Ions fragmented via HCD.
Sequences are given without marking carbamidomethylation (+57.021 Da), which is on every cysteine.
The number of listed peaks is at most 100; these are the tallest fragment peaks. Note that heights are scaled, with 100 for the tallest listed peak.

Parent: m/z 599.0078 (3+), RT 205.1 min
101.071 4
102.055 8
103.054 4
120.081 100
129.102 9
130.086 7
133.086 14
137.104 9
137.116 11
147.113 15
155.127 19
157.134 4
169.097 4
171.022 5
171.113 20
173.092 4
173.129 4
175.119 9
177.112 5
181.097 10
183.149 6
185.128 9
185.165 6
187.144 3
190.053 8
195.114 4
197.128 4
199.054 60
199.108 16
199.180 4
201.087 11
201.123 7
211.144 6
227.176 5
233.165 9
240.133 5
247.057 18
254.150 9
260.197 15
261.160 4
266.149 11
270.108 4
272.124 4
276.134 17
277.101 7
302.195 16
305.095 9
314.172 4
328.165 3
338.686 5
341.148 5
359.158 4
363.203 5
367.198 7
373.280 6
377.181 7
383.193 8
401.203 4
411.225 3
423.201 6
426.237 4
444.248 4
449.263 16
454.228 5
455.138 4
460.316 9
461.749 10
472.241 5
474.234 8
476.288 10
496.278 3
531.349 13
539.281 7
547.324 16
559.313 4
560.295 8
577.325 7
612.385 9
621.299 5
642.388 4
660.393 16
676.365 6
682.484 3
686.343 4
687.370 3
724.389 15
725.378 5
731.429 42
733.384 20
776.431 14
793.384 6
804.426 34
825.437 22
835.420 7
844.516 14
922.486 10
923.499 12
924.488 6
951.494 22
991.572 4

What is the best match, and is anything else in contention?
PPAPLAEGAFLAEASLLK
Est. probability: 0.99

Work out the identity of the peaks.
Imm-F at 120.081 | y7 at 731.429 | b9 at 804.426 | b10 at 951.494 | b8 at 733.384 | GAF internal at 276.134 | y6 at 660.393 | b6 at 547.324 | y2 at 260.197 | y1 at 147.113 | a9 at 776.431 | y8 at 844.516 | y5 at 531.349 | a10 at 923.499 | b3 at 266.149 | b5 at 476.288 | y1-18 at 129.102 | y4 at 460.316 | Imm-E at 102.055 | PLAEGA internal at 539.281 | y1-17 at 130.086 | b7 at 676.365 | y3 at 373.280 | b4 at 363.203 | AEA internal at 272.124 | EASL internal at 401.203 | AEAS internal at 359.158 | b2 at 195.114 | y6-18 at 642.388 | LAE internal at 314.172 | PLAE internal at 411.225 | y3^2+ at 187.144